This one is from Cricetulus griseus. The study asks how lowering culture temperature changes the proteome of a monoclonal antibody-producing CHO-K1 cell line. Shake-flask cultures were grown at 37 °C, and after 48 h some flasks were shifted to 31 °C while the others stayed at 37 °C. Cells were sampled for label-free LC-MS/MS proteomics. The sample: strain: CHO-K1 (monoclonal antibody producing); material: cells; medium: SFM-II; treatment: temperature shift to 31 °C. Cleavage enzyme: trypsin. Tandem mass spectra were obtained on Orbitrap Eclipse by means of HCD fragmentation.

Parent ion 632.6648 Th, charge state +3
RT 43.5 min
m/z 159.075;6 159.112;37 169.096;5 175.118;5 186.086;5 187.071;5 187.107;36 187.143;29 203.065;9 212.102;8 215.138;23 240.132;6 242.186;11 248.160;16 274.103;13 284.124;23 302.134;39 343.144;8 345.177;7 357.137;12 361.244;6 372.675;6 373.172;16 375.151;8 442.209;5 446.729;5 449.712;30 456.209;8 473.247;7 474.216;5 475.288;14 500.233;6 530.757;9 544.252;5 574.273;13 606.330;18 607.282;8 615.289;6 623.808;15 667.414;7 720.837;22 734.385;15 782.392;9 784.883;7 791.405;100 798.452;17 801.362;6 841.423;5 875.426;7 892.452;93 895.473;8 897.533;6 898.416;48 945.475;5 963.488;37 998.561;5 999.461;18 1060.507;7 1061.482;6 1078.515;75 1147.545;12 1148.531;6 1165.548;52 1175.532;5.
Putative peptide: TLLKPNMVTPGHAC[+57.0215]TQK
Assignment confidence: 0.98
Alternatives: none
Error: -1.7 ppm
Matched intensity: 25%
Cleavages seen: 11 of 16
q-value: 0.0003
Precursor neutral mass: 1894.973 Da
Stretches of unproven order: T1-L2, P5-N6, A13-Q16
Annotated peaks:
mz,ion
607.282,y5
372.675,y6++ +H
801.362,y7 +G
898.416,y8 +P
449.712,y8++
999.461,y9 +T
500.233,y9++
615.289,y11++ +MV
720.837,y13++ +PN
784.883,y14++ +K
841.423,y15++ +L
215.138,b2 +TL
667.414,b6
798.452,b7 +M
998.561,b9 +VT
875.426,b16++
187.143,a2
343.144,int. PNM
442.209,int. PNMV